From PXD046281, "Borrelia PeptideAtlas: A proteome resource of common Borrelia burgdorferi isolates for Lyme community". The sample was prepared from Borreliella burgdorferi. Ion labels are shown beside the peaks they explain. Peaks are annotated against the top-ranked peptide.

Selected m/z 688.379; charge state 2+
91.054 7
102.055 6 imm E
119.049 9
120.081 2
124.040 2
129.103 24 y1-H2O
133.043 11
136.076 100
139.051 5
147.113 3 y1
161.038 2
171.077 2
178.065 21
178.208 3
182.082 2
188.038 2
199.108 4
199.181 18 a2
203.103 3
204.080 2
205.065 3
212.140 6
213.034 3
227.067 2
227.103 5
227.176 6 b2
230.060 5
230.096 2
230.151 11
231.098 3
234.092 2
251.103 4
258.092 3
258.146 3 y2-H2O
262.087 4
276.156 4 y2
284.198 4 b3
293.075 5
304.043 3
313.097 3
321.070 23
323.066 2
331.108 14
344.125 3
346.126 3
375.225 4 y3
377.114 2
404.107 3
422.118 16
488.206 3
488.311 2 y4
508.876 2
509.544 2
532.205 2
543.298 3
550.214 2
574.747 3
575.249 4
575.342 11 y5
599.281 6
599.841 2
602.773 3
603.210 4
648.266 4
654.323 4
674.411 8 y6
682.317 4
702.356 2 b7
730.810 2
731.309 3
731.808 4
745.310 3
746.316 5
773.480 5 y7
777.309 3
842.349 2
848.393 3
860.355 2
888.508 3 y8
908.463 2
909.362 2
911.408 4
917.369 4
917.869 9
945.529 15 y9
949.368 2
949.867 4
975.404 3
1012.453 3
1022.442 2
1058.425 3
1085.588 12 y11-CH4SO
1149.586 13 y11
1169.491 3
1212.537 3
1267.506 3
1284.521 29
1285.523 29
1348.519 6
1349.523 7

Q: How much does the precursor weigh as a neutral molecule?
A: Evaluating 2 × (m/z − 1.00728) gives 1374.743 Da.

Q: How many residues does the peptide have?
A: Residues: 13.

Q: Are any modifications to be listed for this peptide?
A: Yes. To report: oxidation on M4.

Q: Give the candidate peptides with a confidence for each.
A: ILGM(ox)GDVVSLVEK
Estimated probability: 99%

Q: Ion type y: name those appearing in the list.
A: y1, y2, y3, y4, y5, y6, y7, y8, y9 and y11.

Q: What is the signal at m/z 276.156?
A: m/z 276.156 corresponds to y2, i.e. the last 2 residues (EK), charge 1+.

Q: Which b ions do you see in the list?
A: b2, b3 and b7.